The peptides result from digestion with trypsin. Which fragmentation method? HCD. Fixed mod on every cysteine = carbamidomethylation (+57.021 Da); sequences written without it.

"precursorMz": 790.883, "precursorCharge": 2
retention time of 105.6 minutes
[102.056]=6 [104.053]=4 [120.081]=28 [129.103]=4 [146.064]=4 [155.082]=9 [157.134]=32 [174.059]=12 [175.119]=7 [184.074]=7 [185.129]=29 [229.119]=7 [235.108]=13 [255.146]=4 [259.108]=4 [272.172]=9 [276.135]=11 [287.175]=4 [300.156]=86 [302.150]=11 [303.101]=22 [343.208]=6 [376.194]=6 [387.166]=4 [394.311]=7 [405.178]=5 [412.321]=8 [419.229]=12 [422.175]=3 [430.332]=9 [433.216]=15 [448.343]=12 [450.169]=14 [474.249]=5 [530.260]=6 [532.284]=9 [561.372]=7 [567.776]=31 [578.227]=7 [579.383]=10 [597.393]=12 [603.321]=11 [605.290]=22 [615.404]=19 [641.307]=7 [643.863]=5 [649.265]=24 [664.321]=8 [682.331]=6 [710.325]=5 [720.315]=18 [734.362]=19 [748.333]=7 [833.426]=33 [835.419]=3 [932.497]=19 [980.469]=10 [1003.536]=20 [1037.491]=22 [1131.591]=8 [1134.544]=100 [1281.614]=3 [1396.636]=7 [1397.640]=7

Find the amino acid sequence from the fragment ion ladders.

The precursor ion (m/z 790.883, charge 2+) has a neutral mass of 1579.751 Da.

y ladder as read from the C-terminus, with water plus a proton (19.018) as the base:
y1 175.119: +156.101 = R
y2 272.172: +97.053 = P
y3 343.208: +71.036 = A
y4 474.249: +131.041 = M
y5 605.290: +131.041 = M
y6 720.315: +115.025 = D
y8 980.469: +260.154 = a mass that would fit F + L/I
y9 1037.491: +57.022 = G
y10 1134.544: +97.053 = P
y11 1281.614: +147.070 = F
y12 1396.636: +115.022 = D
Whole peptide (MH+) minus the last y ion: 184.12 = a mass that would fit A + L/I

b series read N-terminus first; origin at a proton (1.007):
b2 185.129: +184.122 = a mass that would fit A + L/I
b3 300.156: +115.027 = D

The steps fix {184.122}DFPG{260.154}DMMAPR, where a mass stands for residues that they leave open.

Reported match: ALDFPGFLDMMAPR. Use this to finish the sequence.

AL accounts for the 184.122 gap (calc. 184.121).
FL accounts for the 260.154 gap (calc. 260.152).
Its calculated mass is 1579.753 Da, and the precursor gives 1579.751.

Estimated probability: 99%
Annotation:
104.053,imm(M)
120.081,imm(F)
155.082,int PG
157.134,a2
175.119,y1
185.129,b2
229.119,int LD
255.146,y2-NH3
272.172,y2
300.156,b3
302.150,int FPG
343.208,y3
474.249,y4
530.260,int PGFLD
567.776,y10++
605.290,y5
641.307,y11++
720.315,y6
980.469,y8
1037.491,y9
1134.544,y10
1281.614,y11
1396.636,y12
1397.640,y12 M+1